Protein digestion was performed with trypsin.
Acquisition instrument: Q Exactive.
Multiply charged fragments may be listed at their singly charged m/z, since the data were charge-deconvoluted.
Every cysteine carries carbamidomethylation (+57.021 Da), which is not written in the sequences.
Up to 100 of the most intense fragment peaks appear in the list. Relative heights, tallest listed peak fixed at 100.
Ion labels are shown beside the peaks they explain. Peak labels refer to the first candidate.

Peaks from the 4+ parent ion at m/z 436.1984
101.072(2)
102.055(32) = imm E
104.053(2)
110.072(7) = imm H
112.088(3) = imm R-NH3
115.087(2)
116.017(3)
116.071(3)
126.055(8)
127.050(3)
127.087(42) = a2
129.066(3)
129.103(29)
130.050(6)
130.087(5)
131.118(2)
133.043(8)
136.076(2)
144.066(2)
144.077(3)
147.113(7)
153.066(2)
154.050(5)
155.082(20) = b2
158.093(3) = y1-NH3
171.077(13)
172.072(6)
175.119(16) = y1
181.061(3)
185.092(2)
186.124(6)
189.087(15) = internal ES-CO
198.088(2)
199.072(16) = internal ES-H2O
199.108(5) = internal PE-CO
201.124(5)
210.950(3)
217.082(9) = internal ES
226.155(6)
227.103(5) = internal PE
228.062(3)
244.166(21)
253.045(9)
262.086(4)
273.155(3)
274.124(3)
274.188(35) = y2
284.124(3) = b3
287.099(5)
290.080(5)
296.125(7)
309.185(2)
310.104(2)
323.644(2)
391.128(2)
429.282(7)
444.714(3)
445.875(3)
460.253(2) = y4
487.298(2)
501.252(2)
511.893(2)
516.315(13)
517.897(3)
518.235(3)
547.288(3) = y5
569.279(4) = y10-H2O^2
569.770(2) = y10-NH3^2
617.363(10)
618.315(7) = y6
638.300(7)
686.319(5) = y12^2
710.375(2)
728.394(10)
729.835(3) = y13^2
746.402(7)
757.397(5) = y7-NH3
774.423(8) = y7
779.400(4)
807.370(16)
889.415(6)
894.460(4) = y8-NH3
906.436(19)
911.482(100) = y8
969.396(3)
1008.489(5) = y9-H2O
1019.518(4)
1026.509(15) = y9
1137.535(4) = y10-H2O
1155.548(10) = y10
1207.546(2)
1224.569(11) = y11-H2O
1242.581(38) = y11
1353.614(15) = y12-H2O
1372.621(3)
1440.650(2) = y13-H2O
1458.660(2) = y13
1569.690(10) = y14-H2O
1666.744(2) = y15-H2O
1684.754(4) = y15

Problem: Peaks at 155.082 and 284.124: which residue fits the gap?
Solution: The gap is 129.042, which matches glutamate (E), residue mass 129.043.

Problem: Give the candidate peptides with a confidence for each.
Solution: GPESESEDHRASGEVR [almost certain, 99%]

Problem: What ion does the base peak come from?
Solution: Peak m/z 911.482 -> y8: the last 8 residues (HRASGEVR), charge 1+.

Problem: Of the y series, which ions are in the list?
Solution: y1, y2, y4, y5, y6, y7, y8, y9, y10, y11, y12, y13 and y15.